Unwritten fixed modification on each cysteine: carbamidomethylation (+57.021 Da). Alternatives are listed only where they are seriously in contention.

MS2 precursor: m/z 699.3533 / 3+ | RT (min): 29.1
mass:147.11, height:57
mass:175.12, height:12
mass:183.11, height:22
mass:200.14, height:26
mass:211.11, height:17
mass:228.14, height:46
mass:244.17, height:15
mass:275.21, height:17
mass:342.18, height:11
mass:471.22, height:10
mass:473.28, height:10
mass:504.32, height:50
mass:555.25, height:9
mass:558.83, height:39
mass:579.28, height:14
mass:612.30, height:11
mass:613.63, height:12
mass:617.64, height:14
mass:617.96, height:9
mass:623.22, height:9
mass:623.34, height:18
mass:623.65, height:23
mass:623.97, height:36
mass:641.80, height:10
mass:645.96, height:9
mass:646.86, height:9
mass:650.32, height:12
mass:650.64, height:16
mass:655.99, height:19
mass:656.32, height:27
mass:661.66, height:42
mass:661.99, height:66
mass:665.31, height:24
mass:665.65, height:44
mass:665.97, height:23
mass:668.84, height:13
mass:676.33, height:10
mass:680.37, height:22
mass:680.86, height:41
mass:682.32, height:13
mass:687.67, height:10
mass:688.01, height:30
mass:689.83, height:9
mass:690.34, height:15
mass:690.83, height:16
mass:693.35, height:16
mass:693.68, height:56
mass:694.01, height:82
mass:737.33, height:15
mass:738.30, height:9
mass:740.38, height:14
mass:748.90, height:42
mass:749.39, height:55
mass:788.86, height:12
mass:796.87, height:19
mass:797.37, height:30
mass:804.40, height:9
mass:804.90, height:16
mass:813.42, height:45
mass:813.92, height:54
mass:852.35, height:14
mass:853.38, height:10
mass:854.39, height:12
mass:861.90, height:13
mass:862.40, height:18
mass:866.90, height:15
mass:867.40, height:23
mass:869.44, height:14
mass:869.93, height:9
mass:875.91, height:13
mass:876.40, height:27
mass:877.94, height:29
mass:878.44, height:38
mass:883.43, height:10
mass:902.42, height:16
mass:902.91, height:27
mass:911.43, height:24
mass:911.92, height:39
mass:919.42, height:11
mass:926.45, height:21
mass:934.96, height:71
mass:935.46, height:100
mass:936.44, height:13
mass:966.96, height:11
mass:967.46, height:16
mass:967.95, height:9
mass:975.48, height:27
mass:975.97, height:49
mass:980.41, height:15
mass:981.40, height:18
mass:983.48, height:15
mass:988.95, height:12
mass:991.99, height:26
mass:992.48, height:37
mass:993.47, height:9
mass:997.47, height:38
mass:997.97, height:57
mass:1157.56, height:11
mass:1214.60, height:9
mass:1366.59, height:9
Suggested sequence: LNNEEHNELREVDGTAKK, 0.99
Modified residues: none | Elemental formula: C86H142N28O33 | Monoisotopic mass: 2095.0294 Da | Precursor error: +4.1 ppm | Cleavages seen: 13 of 17 | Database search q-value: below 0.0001 | From protein: Receptor-interacting serine/threonine-protein kinase 1 (RIPK1, Q13546) | Location: 168-185 | Protein's organism: Homo sapiens | Neutral mass: 2095.038 Da
Assignments:
  147.11 y1
  200.14 a2
  211.11 b2-NH3
  228.14 b2
  275.21 y2
  342.18 b3
  471.22 b4
  504.32 y5
  558.83 y10^2
  623.34 y11^2
  623.65 y16^3
  661.66 y17^3
  661.99 y17^3 13C
  680.37 y12^2
  689.83 b11^2
  693.35 precursor-H2O^3
  693.68 precursor-NH3^3
  694.01 precursor-NH3^3 13C
  737.33 b6
  748.90 y13^2
  749.39 y13^2 13C
  796.87 b13^2
  797.37 b13^2 13C
  804.90 y14-NH3^2
  813.42 y14^2
  813.92 y14^2 13C
  866.90 b15-H2O^2
  867.40 b15-NH3^2
  875.91 b15^2
  877.94 y15^2
  878.44 y15^2 13C
  902.42 b16-H2O^2
  902.91 b16-NH3^2
  911.43 b16^2
  911.92 b16^2 13C
  926.45 y16-NH3^2
  934.96 y16^2
  935.46 y16^2 13C
  966.96 b17-NH3^2
  967.46 b17-NH3^2 13C
  975.48 b17^2
  975.97 b17^2 13C
  980.41 b8
  983.48 y17-NH3^2
  991.99 y17^2
  992.48 y17^2 13C

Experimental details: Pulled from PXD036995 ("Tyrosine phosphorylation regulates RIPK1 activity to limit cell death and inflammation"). Origin (species): Homo sapiens. The digest was prepared with trypsin. Which instrument and fragmentation? Orbitrap Fusion and HCD.